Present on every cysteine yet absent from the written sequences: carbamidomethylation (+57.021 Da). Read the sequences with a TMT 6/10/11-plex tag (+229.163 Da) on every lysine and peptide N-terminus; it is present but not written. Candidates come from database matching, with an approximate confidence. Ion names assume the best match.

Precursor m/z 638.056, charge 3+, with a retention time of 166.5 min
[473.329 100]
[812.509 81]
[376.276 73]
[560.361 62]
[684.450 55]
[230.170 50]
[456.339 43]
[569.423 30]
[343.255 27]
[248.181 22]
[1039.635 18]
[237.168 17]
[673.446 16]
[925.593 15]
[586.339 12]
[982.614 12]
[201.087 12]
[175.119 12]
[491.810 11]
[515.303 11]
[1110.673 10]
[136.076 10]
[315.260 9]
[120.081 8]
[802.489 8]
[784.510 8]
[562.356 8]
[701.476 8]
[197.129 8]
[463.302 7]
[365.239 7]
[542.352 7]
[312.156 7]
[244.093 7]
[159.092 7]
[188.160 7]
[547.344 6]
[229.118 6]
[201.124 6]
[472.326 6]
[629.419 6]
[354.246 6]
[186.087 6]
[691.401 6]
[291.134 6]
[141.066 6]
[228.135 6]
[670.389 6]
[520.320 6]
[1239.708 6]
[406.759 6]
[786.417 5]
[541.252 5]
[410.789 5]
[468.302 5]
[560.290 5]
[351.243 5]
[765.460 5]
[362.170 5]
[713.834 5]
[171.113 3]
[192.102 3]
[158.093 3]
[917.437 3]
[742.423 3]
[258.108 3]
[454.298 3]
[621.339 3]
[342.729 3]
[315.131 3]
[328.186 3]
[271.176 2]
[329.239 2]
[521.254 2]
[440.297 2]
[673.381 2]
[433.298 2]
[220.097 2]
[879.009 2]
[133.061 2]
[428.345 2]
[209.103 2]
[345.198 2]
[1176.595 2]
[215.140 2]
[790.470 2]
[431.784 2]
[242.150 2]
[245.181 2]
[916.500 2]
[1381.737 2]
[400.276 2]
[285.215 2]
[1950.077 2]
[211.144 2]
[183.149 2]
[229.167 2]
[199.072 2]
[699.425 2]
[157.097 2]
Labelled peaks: y1 +K 376.276 | y2 +P 473.329 | y2 2+ 237.168 | y3 +S 560.361 | y4 +I 673.446 | y5 +E 802.489 | b1 +L 343.255 | b2 +I 456.339 | b3 +L 569.423 | b4 +D 684.450 | b5 +Q 812.509 | b6 +L 925.593 | b7 +G 982.614 | b8 +G 1039.635 | b9 +A 1110.673 | b10 +E 1239.708 | y3-H2O 542.352 | a1 315.260 | a2 428.345 | a5 784.510 | int(LG) 171.113 | int(GGA) 186.087 | int(AE) 201.087 | int(IS) 201.124 | int(LGG) 228.135 | int(LD) 229.118 | int(QL) 242.150 | int(DQ) 244.093 | int(GAE) 258.108 | int(GGAE) 315.131 | intact tag 230.170
Peptide matches:
#1 LILDQLGGAEISPK, near certain
Modifications: only the fixed ones | Elemental formula: C81[13C]8H152N18[15N]2O25 | Theoretical neutral mass: 1911.1447 Da | Organism: Homo sapiens

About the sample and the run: Derived from Homo sapiens. Sample conditions: material: lung tissue; clinical group: never-smoker lung adenocarcinoma without EGFR or ALK alteration; extract: tryptic peptides, high-pH reversed-phase fraction, global proteome; fraction: 16. Protein cleavage by trypsin. MS/MS on Q Exactive, fragmentation by HCD.